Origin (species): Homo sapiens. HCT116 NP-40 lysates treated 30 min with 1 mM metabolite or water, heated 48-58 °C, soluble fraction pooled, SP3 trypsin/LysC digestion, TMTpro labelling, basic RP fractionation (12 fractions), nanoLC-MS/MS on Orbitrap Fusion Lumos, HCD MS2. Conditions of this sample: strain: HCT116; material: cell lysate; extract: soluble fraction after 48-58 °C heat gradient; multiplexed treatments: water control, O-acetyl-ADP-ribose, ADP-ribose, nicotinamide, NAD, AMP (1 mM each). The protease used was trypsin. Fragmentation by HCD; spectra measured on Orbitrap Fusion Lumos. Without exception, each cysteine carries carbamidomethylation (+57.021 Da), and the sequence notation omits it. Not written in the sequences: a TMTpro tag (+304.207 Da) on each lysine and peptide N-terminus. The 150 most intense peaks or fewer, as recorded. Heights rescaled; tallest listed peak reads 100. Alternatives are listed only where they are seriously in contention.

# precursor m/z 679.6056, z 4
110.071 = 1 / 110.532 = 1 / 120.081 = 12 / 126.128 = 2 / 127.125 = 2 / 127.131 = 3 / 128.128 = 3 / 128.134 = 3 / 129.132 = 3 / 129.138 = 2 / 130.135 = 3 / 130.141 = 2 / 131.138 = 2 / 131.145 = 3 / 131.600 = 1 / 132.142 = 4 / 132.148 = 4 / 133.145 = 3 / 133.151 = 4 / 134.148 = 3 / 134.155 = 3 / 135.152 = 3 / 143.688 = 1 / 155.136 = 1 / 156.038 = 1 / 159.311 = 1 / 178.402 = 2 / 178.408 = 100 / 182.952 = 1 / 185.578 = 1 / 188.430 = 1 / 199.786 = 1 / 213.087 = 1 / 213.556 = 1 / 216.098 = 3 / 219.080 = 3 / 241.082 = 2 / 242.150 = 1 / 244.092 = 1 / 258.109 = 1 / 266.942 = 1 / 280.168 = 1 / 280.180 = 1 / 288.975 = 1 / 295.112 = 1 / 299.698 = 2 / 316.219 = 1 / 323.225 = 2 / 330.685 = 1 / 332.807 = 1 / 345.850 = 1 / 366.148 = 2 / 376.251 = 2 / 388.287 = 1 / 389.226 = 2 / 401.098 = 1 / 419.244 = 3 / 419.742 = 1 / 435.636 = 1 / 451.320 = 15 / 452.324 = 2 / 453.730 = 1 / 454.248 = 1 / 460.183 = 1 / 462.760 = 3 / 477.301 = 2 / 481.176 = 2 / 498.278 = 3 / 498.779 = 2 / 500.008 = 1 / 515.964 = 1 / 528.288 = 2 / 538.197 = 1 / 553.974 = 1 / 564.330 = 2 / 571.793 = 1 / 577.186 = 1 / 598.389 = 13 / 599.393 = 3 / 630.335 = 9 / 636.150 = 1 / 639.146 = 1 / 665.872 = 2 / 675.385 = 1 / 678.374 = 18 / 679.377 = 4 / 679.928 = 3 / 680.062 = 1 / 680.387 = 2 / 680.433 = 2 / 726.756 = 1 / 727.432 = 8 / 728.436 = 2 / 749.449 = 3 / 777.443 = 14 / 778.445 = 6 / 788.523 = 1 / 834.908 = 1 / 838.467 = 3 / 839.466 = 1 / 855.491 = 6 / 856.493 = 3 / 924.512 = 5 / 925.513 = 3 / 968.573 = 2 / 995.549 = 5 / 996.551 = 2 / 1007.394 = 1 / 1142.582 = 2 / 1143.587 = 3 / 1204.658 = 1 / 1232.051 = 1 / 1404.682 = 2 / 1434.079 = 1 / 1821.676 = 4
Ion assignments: y1 +K at 451.320; y2 +F at 598.389; y2^2 at 299.698; y3 +E at 727.432; y4 +Q at 855.491; y5 +I at 968.573; b1 +A at 376.251; b2 +T at 477.301; b3 +S at 564.330; b5 +NV at 777.443; b6 +F at 924.512; b7 +A at 995.549; b8 +M[Oxidation] at 1142.582; b10 +FD at 1404.682; y4-NH3 at 838.467; y4-H2O^2 at 419.244; a5 at 749.449; internal FAM[Oxidation] at 366.148; internal AM[Oxidation]FD at 481.176; internal M[Oxidation]FDQ at 538.197; immonium F at 120.081; reporter at 126.128; reporter at 127.125; reporter at 127.131; reporter at 128.128; reporter at 128.134; reporter at 129.132; reporter at 129.138; reporter at 130.135; reporter at 130.141; reporter at 131.138; reporter at 131.145; reporter at 132.142; reporter at 132.148; reporter at 133.145; reporter at 133.151; reporter at 134.148; reporter at 134.155; reporter at 135.152; y4-H2O^2 13C at 419.742; y1 13C at 452.324; y2 13C at 599.393; y3 13C at 728.436; b5 13C at 778.445; y4-NH3 13C at 839.466; y4 13C at 856.493; b6 13C at 925.513; b7 13C at 996.551
Potential peptides:
1. ATSNVFAM[Oxidation]FDQSQIQEFK	very high
Explained intensity: 45% | Backbone bonds with an ion: 13 of 17 | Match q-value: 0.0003 | Neutral mass: 2714.393 Da | Order not shown by the fragments: N4-V5, F9-D10, Q11-Q13